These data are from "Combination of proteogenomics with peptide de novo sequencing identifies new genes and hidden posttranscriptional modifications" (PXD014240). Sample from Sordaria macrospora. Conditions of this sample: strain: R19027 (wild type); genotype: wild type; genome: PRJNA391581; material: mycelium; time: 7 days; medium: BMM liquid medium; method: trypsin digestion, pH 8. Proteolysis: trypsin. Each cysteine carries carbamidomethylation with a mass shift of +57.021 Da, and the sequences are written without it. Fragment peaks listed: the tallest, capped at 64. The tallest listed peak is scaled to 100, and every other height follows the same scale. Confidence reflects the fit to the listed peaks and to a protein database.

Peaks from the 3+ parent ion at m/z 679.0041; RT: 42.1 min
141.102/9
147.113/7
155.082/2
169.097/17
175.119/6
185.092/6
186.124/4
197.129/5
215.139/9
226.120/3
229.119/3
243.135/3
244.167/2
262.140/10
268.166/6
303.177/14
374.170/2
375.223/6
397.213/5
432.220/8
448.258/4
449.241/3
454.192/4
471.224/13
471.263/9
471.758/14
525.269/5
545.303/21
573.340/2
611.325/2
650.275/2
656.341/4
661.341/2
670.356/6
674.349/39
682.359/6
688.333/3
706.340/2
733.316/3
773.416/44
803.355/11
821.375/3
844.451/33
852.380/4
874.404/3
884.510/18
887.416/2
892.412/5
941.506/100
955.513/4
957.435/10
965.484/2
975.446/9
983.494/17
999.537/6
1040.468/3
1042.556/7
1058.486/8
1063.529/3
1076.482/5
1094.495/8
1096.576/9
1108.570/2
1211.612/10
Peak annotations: 941.506: y8+ | 773.416: y6+ | 674.349: y5+ | 844.451: y7+ | 545.303: y4+ | 169.097: int(PA) | 303.177: y2+ | 803.355: b7-H2O+ | 141.102: int(PA-CO) | 975.446: b9-H2O+ | 471.263: y8++ | 215.139: a2+ | 1094.495: b10+ | 432.220: y3+ | 1042.556: y9+ | 268.166: int(PAV) | 175.119: y1+ | 892.412: b8+ | 1076.482: b10-H2O+ | 525.269: b5-H2O+ | 186.124: int(GK) | 656.341: y5-H2O+ | 821.375: b7+ | 688.333: b6-H2O+ | 243.135: b2+ | 874.404: b8-H2O+ | 229.119: int(VE) | 706.340: b6+
Hits:
1) ELGKDYDATTPAVEIEQR: 99%
Chemical formula: C87H139N23O33
Calculated mass: 2033.9906 Da
Mass error: -0.0 ppm
Bonds covered: 13 of 17
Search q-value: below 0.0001
Organism: Sordaria macrospora
Observed mass: 2033.990 Da
Stretches of unproven order: E1-L2, G3-Y6